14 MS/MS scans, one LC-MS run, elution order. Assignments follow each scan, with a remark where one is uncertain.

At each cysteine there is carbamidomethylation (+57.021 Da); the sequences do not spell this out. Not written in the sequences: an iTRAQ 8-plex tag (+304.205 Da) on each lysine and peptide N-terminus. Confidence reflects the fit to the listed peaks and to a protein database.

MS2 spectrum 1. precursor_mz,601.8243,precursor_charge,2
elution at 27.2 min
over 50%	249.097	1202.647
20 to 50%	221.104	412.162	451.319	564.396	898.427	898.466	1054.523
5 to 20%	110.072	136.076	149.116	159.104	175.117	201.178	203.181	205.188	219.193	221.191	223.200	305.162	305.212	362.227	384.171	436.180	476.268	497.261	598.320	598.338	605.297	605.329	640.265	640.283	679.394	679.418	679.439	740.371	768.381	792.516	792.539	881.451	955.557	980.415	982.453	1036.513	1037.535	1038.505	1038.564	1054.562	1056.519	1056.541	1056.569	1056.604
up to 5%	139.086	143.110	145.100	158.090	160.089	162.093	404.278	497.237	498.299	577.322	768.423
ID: GNEYIFR
P(correct): 0.45
Alternatives: GNEYLFR [0.45]
Neutral mass: 1201.634 Da
Assigned peaks for the first candidate: y1 = 175.117, y4 = 598.338, b1 = 362.227, b2 = 476.268, b3 = 605.329, b4 = 768.381, b5 = 881.451, y1-17 = 158.090, y2-17 = 305.162, a3 = 577.322, immonium Y = 136.076, cleaved tag = 305.212

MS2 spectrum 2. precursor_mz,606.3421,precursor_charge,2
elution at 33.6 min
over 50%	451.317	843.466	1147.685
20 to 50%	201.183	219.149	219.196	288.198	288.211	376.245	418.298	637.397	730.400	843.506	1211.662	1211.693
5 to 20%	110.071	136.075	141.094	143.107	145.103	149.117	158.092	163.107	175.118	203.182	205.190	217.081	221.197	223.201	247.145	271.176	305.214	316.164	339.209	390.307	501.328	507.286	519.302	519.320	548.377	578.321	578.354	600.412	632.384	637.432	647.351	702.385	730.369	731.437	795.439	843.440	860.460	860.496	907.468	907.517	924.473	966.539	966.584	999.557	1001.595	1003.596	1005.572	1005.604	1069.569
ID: LM[Oxidation]VMEIR
P(correct): 0.90
Share of listed intensity explained: 15%
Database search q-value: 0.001
Protein match: Proteasome activator complex subunit 1 (PSME1, A0ABI7ZZE2)
Taxon: Felis catus
Neutral mass: 1210.670 Da
Order not fixed by the main ion series: V3-M4
Assigned peaks: y1 = 175.118, y2 = 288.198, y5 = 647.351, b1 = 418.298, b4 = 795.439, b5 = 924.473, y1-17 = 158.092, y2-17 = 271.176, b2-64 = 501.328, b4-64 = 731.437, a1 = 390.307, cleaved tag = 305.214

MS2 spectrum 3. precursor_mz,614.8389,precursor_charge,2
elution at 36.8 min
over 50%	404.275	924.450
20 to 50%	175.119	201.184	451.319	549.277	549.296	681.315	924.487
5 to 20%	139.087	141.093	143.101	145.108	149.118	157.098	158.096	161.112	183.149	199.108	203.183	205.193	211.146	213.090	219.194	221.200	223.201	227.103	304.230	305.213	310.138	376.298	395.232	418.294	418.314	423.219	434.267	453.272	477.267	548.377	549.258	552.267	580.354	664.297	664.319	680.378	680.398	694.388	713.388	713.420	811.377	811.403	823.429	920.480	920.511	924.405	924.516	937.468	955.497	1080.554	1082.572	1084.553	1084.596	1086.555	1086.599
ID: LFDMSGVR
P(correct): 0.90
Share of listed intensity explained: 14%
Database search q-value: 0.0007
Protein match: WD repeat-containing protein 37 (WDR37, A0ABI7YR18)
Taxon: Felis catus
Neutral mass: 1227.663 Da
Order not fixed by the main ion series: M4-G6
Assigned peaks: y1 = 175.119, y5 = 549.277, y6 = 664.319, y7 = 811.377, b1 = 418.294, b3 = 680.398, b6 = 955.497, b6-18 = 937.468, cleaved tag = 305.213

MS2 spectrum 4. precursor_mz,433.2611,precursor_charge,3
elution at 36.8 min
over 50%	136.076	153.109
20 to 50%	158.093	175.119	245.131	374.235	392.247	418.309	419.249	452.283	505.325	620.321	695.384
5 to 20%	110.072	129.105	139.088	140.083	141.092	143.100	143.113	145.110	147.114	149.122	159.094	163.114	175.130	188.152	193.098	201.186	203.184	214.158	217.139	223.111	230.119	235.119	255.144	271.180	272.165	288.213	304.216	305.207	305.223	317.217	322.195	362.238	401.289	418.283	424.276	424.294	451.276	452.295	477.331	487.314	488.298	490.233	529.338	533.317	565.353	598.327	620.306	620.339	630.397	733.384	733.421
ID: LSYTQLLR
P(correct): 0.95
Share of listed intensity explained: 25%
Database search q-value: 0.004
Protein match: Plectin (PYGM, A0ABI7VTX6)
Taxon: Felis catus
Neutral mass: 1296.761 Da
Order not fixed by the main ion series: L1-S2
Assigned peaks: y1 = 175.119, y3 = 401.289, y4 = 529.338, y5 = 630.397, b2 = 505.325, y1-17 = 158.093, y2-17 = 271.180, b2-18 = 487.314, a2 = 477.331, immonium Y = 136.076

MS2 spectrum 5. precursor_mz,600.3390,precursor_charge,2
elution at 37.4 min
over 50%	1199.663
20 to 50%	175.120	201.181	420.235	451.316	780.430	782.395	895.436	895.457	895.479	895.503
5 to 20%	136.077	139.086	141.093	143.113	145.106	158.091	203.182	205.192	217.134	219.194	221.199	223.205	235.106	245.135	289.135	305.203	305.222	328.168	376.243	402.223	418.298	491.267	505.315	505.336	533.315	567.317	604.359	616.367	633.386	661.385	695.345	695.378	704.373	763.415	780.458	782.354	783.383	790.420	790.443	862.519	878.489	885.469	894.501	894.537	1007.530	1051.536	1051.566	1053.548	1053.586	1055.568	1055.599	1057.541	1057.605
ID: ISFELMR
P(correct): 0.90
Share of listed intensity explained: 14%
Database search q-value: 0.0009
Protein match: E3 ubiquitin-protein ligase CHIP (STUB1, A0ABI7WL20)
Taxon: Felis catus
Neutral mass: 1198.663 Da
Order not fixed by the main ion series: F3-L5
Assigned peaks: y1 = 175.120, y5 = 695.345, y6 = 782.395, b1 = 418.298, b2 = 505.336, b5 = 894.537, y1-17 = 158.091, y2-17 = 289.135, y3-17 = 402.223, b4-18 = 763.415

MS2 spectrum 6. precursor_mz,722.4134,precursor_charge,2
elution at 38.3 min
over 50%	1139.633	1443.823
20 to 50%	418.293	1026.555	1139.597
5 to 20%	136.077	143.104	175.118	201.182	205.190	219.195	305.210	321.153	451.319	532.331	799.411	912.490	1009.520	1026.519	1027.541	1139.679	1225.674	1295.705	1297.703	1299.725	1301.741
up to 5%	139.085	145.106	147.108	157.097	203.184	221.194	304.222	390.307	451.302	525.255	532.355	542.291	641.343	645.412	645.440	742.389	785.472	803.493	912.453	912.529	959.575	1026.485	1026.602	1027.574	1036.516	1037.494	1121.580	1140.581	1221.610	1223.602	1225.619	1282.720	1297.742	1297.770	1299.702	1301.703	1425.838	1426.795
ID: LNLGTVGFYR
P(correct): 0.99
Share of listed intensity explained: 45%
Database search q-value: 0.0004
Protein match: Aminopeptidase (NPEPPS, A0ABI7XWW4)
Taxon: Felis catus
Neutral mass: 1442.812 Da
Order not fixed by the main ion series: V6-G7, F8-Y9
Assigned peaks: y1 = 175.118, y5 = 641.343, y6 = 742.389, y7 = 799.411, y8 = 912.490, y9 = 1026.519, b1 = 418.293, b2 = 532.331, b3 = 645.412, b5 = 803.493, b7 = 959.575, y2-17 = 321.153, y4-17 = 525.255, y9-17 = 1009.520, b5-18 = 785.472, a1 = 390.307, precursor = 1443.823, immonium Y = 136.077, cleaved tag = 305.210

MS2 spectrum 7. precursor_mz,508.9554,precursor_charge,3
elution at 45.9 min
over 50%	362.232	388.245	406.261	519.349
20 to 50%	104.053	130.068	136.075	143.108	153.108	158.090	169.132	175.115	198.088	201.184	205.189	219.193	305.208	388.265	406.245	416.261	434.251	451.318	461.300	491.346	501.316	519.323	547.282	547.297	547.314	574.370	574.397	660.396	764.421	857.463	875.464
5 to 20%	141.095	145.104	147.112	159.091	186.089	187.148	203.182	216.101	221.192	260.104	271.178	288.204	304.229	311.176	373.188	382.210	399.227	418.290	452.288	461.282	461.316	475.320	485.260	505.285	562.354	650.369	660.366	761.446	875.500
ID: TLMNTIMQLR
P(correct): 0.99
Share of listed intensity explained: 29%
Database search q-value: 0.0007
Neutral mass: 1523.844 Da
Order not fixed by the main ion series: L9-R10
Assigned peaks: y2 = 288.204, y3 = 416.261, y4 = 547.297, y5 = 660.396, y6 = 761.446, y7 = 875.464, b1 = 406.261, b2 = 519.349, b4 = 764.421, y1-17 = 158.090, y2-17 = 271.178, y3-17 = 399.227, y7-18 = 857.463, a2 = 491.346, int(IMQ) = 373.188, immonium M = 104.053

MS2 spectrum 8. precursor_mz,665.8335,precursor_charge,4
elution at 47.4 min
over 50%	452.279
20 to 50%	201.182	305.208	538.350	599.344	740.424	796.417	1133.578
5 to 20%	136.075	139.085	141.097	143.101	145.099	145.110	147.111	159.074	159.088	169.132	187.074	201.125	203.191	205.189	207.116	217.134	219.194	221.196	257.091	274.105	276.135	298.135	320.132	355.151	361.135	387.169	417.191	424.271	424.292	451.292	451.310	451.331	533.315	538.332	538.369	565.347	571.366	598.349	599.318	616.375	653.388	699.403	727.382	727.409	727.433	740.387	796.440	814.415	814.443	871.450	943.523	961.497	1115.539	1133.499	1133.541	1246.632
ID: FFQSFGDLSSADAIMSNSK
P(correct): 0.90
Share of listed intensity explained: 38%
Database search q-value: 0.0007
Protein match: Globin A1 (GLNA1, M3WVZ4)
Taxon: Felis catus
Neutral mass: 2659.305 Da
Order not fixed by the main ion series: G6-D7, S9-N17
Assigned peaks: y1 = 451.310, y2 = 538.350, b1 = 452.279, b2 = 599.344, b3 = 727.409, b4 = 814.443, b5 = 961.497, b7 = 1133.541, b8 = 1246.632, b4-18 = 796.440, b7-18 = 1115.539, a1 = 424.292, a3 = 699.403, int(SSAD) = 361.135, cleaved tag = 305.208

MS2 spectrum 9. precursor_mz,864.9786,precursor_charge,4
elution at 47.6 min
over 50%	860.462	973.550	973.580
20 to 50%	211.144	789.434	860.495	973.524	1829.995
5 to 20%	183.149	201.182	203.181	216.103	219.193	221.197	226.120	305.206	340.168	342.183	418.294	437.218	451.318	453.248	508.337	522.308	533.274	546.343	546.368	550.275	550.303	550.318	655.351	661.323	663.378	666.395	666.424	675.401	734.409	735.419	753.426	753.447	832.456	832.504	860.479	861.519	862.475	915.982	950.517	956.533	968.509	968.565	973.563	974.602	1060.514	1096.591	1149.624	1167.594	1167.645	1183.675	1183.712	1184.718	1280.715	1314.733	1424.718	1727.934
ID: IQENALPLMLAEPPQNLIAQSQSGTGK
P(correct): 0.99
Share of listed intensity explained: 30%
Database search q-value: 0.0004
Protein match: RNA helicase (DDX19A, A0ABI7WAQ4)
Taxon: Felis catus
Neutral mass: 3455.885 Da
Order not fixed by the main ion series: Q2-E3, P7-L8, L10-E12, P13-L17, Q20-Q22, S23-T25
Assigned peaks: y1 = 451.318, y2 = 508.337, y5 = 753.447, y8 = 1096.591, y9 = 1167.645, y10 = 1280.715, y15 = 1829.995, b1 = 418.294, b3 = 675.401, b4 = 789.434, b5 = 860.479, b6 = 973.563, b8 = 1183.712, b9 = 1314.733, y5-18 = 735.419, y7-18 = 950.517, y9-18 = 1149.624, b6-17 = 956.533, int(PLM) = 342.183, int(PQNL) = 453.248, int(PLMLAE) = 655.351, int(PPQNLI) = 663.378

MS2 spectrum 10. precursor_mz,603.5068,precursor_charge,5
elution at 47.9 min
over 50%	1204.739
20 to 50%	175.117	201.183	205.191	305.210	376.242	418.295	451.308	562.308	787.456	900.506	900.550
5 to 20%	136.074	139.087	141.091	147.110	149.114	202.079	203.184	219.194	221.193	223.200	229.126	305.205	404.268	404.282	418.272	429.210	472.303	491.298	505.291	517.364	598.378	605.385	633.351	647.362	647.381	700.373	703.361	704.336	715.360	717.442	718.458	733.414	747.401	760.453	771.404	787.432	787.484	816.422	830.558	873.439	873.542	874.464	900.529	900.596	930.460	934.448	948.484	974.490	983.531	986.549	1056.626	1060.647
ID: AEGANSNVFSMFEQTQIQEFK
P(correct): 0.90
Share of listed intensity explained: 12%
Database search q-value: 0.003
Neutral mass: 3012.498 Da
Order not fixed by the main ion series: A1-E2, S6-N7, V8-E19, F20-K21
Assigned peaks: y2 = 598.378, b2 = 505.291, b3 = 562.308, b4 = 633.351, b5 = 747.401, b7 = 948.484, b6-18 = 816.422, b7-18 = 930.460, cleaved tag = 305.210

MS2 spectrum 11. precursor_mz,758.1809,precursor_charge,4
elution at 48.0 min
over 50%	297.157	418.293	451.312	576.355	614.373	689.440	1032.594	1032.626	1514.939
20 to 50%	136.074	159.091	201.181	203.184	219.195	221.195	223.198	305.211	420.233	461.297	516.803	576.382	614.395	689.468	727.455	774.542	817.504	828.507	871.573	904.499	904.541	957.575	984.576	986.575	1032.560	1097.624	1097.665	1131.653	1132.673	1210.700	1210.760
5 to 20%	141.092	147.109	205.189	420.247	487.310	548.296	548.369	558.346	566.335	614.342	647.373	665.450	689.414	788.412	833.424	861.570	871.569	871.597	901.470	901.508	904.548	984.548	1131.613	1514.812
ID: ISALQSAGVVVSMSPAQLGTTIYK
P(correct): 0.99
Share of listed intensity explained: 44%
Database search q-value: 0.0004
Protein match: Succinate--CoA ligase [ADP/GDP-forming] subunit alpha, mitochondrial (SUCLG1, A0ABI7VZX1)
Taxon: Felis catus
Neutral mass: 3028.694 Da
Order not fixed by the main ion series: S2-A3, A7-G8, V10-L18, G19-T20
Assigned peaks: y1 = 451.312, y2 = 614.373, y3 = 727.455, y4 = 828.507, y6 = 986.575, y21(4+) = 614.342, b1 = 418.293, b3 = 576.355, b4 = 689.440, b5 = 817.504, b6 = 904.541, b8 = 1032.594, b9 = 1131.653, y8-17 = 1210.700, y10-18(2+) = 689.414, b2-18 = 487.310, b3-18 = 558.346, b7-18 = 957.575, a3 = 548.369, immonium Y = 136.074, cleaved tag = 305.211

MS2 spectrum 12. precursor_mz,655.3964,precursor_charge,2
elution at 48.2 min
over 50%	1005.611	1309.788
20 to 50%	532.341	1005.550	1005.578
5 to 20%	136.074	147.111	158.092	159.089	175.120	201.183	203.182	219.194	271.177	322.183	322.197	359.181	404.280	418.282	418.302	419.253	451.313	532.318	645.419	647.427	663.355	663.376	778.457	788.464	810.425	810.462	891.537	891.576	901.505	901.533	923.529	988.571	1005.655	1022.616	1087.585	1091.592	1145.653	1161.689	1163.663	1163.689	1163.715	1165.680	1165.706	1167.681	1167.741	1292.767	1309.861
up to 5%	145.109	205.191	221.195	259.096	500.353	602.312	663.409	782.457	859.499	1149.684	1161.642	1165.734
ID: NLMFLVLR
P(correct): 0.99
Share of listed intensity explained: 42%
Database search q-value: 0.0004
Protein match: Asparagine--tRNA ligase, cytoplasmic (NARS1, A0ABI7YM19)
Taxon: Felis catus
Neutral mass: 1308.778 Da
Order not fixed by the main ion series: none
Assigned peaks: y1 = 175.120, y4 = 500.353, y5 = 647.427, y6 = 778.457, y7 = 891.537, b1 = 419.253, b2 = 532.341, b3 = 663.376, b4 = 810.462, b5 = 923.529, b6 = 1022.616, y1-17 = 158.092, y2-17 = 271.177, b6-17 = 1005.578, precursor = 1309.788

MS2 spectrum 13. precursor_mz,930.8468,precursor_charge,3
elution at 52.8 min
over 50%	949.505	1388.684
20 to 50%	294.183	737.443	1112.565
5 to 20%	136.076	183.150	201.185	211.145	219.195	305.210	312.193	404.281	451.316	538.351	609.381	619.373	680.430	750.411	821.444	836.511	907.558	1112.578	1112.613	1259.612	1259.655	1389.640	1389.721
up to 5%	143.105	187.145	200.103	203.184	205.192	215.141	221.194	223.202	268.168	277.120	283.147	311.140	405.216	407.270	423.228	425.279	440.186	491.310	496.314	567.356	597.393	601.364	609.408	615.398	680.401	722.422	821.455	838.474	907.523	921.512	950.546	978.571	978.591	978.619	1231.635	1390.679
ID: VSQMAQYFEPLTLAAVGAASK
P(correct): 0.99
Share of listed intensity explained: 79%
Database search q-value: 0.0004
Protein match: Talin 1 (TLN1, A0ABI7X3Y4)
Taxon: Felis catus
Neutral mass: 2789.519 Da
Order not fixed by the main ion series: P10-L13
Assigned peaks: y1 = 451.316, y2 = 538.351, y3 = 609.381, y4 = 680.430, y5 = 737.443, y6 = 836.511, y7 = 907.558, y8 = 978.591, y15(2+) = 921.512, b1 = 404.281, b2 = 491.310, b3 = 619.373, b4 = 750.411, b5 = 821.444, b6 = 949.505, b7 = 1112.565, b8 = 1259.655, b9 = 1388.684, b3-18 = 601.364, a8 = 1231.635, int(PL-28) = 183.150, int(LT-28) = 187.145, int(AQ) = 200.103, int(PL) = 211.145, int(LT) = 215.141, int(FE) = 277.120, int(PLT-18) = 294.183, int(YF) = 311.140, int(PLT) = 312.193, int(PLTLA) = 496.314, immonium Y = 136.076, cleaved tag = 305.210

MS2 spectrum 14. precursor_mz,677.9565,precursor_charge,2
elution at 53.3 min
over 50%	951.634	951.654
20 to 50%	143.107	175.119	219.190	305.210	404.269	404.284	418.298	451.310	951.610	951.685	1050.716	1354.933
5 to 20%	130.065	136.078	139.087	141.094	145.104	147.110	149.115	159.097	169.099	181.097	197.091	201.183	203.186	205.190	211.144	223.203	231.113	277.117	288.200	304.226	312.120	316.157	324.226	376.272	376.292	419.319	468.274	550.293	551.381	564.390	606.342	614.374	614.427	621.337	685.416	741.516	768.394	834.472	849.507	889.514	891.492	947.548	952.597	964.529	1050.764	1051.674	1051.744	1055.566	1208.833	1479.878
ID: VPLILNLIR
P(correct): 0.95
Share of listed intensity explained: 19%
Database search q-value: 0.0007
Protein match: Mediator of RNA polymerase II transcription subunit 1 (MED1, A0ABI8AGV5)
Taxon: Felis catus
Neutral mass: 1353.898 Da
Order not fixed by the main ion series: P2-L3, I4-L7
Assigned peaks: y1 = 175.119, y2 = 288.200, y8 = 951.634, b1 = 404.284, b3 = 614.427, a1 = 376.292

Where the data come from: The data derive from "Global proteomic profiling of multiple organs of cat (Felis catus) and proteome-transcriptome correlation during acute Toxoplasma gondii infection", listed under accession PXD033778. The sample originates from Felis catus. Experimental condition: time: 7 days post-infection. For digestion, trypsin was used. Tandem mass spectra were obtained on TripleTOF 5600.